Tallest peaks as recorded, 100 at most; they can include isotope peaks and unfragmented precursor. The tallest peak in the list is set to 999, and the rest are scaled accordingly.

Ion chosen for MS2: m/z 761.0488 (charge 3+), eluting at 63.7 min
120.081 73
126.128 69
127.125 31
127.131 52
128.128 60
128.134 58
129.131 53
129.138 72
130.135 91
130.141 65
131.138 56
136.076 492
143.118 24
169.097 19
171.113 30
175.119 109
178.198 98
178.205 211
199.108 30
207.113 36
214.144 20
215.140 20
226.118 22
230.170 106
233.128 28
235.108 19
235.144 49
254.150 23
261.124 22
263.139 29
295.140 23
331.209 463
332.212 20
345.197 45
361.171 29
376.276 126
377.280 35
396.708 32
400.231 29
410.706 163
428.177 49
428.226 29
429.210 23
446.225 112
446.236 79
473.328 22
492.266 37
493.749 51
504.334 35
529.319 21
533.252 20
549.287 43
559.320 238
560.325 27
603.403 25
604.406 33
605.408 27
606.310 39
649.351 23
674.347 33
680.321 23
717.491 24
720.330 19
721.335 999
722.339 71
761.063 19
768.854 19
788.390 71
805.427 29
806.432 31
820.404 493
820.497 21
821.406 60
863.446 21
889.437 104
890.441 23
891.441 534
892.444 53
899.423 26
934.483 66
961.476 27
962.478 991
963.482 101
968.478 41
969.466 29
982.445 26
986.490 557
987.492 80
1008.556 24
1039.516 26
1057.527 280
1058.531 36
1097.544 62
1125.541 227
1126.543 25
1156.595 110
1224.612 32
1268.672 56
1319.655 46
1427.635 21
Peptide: [TMT6plex]-DFGGDVAAYVAPTNDLN[Deamidated]GVR
Reliability: 0.99
PTMs: a TMT 6/10/11-plex tag on the N-terminus and deamidation on N17
Molecular formula: C97[13C]4H154N25[15N]O34
Monoisotopic mass: 2280.1225 Da
Bonds covered: 18 of 19
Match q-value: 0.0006
Protein's organism: Mus musculus
Observed mass: 2280.125 Da
Fragment matches: 721.335 b5, 962.478 b8, 986.490 y9, 891.441 b7, 820.404 b6, 136.076 imm Y, 331.209 y3, 1057.527 y10, 559.320 y5, 1125.541 b9, 1156.595 y11, 175.119 y1, 230.170 intact tag, 889.437 y8, 963.482 b8 isotope, 130.135 reporter ion, 987.492 y9 isotope, 446.236 y4, 120.081 imm F, 129.138 reporter ion, 722.339 b5 isotope, 788.390 y7, 126.128 reporter ion, 934.483 a8, 130.141 reporter ion, 1097.544 a9, 128.128 reporter ion, 821.406 b6 isotope, 128.134 reporter ion, 131.138 reporter ion, 129.131 reporter ion, 892.444 b7 isotope, 127.131 reporter ion, 493.749 y9++, 235.144 internal-YV-CO, 428.177 internal-PTND, 1319.655 y12, 345.197 b1, 549.287 b3, 968.478 y9-H2O, 606.310 b4, 492.266 b2, 207.113 internal-AY-CO, 1058.531 y10 isotope, 674.347 y6, 1224.612 b10, 127.125 reporter ion, 199.108 internal-PT, 171.113 internal-VA, 428.226 y4-H2O, 263.139 internal-YV, 969.466 y9-NH3, 560.325 y5 isotope, 1039.516 y10-H2O, 1126.543 b9 isotope, 143.118 internal-VA-CO, 890.441 y8 isotope, 429.210 y4-NH3, 863.446 a7, 332.212 y3 isotope, 235.108 internal-AY, 169.097 internal-AP

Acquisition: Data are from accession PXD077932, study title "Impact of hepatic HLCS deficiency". Sample from Mus musculus. The sample: run type: fraction series; material: liver; genotype: Hlcs floxed; time: 24 h fasted; tmt mix: eGFP-injected control and iCre-injected Hlcs liver knockout; fraction: 17. The protein sample was treated with trypsin for digestion. Mass spectrometer: Orbitrap Fusion Lumos. Fragmentation method: HCD.